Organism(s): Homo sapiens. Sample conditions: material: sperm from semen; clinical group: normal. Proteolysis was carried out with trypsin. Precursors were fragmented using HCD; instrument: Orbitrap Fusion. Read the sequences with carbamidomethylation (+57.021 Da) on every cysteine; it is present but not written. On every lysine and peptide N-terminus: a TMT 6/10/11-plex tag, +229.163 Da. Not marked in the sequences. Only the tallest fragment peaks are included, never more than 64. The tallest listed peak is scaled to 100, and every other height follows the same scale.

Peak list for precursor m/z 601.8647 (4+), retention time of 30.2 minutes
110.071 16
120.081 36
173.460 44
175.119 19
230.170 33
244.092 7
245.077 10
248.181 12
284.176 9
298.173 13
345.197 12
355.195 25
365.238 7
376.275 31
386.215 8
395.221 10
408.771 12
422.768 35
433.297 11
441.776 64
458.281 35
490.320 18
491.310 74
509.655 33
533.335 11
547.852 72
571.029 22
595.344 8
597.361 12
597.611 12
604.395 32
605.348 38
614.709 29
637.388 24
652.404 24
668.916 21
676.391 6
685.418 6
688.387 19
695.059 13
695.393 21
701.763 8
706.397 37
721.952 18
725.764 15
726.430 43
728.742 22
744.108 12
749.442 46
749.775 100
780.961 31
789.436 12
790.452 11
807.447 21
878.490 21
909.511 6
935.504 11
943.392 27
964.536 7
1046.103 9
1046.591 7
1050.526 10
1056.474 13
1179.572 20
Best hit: KQEPIKDALMLFQR (very high, 98%)
Mods: only the fixed ones | Molecular formula: C101[13C]12H189N24[15N]3O27S | Matched intensity: 25% | Bond coverage: 8 of 13 | Source protein: Caspase-8 (CASP8, Q14790) | Residues: 34-47 | Taxon: Homo sapiens
Annotated peaks: {"imm F": 120.081, "y1+": 175.119, "intact tag": 230.170, "b3++": 422.768, "b7+++": 509.655, "b8+++": 533.335, "b9+++": 571.029, "precursor-H2O++++": 597.361, "precursor-NH3++++": 597.611, "b10+++": 614.709, "b11+++": 652.404, "b13+++": 744.108, "y11++": 780.961, "y6+": 807.447, "y7+": 878.490, "y13++": 909.511}